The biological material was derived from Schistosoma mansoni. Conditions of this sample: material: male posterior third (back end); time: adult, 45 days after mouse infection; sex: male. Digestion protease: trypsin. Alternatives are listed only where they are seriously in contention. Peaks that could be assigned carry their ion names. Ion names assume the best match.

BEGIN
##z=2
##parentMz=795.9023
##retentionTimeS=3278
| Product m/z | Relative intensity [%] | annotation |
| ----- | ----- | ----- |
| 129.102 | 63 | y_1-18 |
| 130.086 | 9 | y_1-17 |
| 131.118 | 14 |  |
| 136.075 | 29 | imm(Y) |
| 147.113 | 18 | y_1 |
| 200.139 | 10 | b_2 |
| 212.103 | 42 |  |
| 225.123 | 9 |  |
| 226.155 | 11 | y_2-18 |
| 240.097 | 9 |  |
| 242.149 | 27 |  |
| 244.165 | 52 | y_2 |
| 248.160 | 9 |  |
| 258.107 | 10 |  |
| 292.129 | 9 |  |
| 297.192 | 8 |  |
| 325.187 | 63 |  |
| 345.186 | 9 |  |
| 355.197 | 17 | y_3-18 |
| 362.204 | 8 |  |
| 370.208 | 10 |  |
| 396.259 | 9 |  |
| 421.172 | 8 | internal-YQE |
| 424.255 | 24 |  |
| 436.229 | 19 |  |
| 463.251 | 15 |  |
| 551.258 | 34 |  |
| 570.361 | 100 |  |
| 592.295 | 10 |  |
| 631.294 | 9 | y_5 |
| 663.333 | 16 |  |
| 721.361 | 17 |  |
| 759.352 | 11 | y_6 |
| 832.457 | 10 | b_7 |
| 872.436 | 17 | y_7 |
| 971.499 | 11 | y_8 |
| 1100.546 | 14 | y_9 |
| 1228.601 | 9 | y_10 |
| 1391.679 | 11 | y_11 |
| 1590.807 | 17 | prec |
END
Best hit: KAYQEVLQEEEPK
Estimated confidence: 0.99
Other contenders: none
Intensity explained: 41%; Bond coverage: 9 of 12; Observed mass: 1589.790 Da